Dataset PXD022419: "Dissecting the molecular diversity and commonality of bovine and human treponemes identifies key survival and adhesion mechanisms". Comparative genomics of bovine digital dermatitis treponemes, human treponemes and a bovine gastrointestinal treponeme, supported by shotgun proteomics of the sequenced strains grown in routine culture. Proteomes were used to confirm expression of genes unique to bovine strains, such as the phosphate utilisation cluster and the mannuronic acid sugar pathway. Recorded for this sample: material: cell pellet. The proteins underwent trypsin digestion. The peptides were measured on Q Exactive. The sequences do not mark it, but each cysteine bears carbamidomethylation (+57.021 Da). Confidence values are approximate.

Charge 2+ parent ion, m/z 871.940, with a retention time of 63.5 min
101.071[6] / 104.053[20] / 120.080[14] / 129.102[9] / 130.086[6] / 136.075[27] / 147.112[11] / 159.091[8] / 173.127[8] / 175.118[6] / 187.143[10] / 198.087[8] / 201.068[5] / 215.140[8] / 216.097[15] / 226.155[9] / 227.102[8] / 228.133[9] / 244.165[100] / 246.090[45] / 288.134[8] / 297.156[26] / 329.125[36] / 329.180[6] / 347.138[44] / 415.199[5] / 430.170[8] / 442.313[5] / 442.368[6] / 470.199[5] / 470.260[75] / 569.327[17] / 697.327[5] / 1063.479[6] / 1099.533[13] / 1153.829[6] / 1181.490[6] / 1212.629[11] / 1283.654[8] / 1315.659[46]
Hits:
  MNTIAITWQDVPEPK (confidence 99%)
Chemical formula: C78H123N19O24S
Calculated mass: 1741.8709 Da
Intensity explained: 72%
Order not shown by the fragments: M1-N2, T7-D10, P12-E13
What each peak is:
y2 244.165
y4 470.260
b2 246.090
b3 347.138
b3-H2O 329.125
immonium M 104.053
y5 569.327
internal NT 216.097
y9 1099.533
y10 1212.629
y1 147.112
internal TI-CO 187.143
y2-H2O 226.155
y1-H2O 129.102
y11 1283.654
internal WQD 430.170
internal NT-H2O 198.087
immonium W 159.091
internal PE 227.102
internal TI 215.140
internal TW 288.134
immonium Q 101.071
internal NTI 329.180
y1-NH3 130.086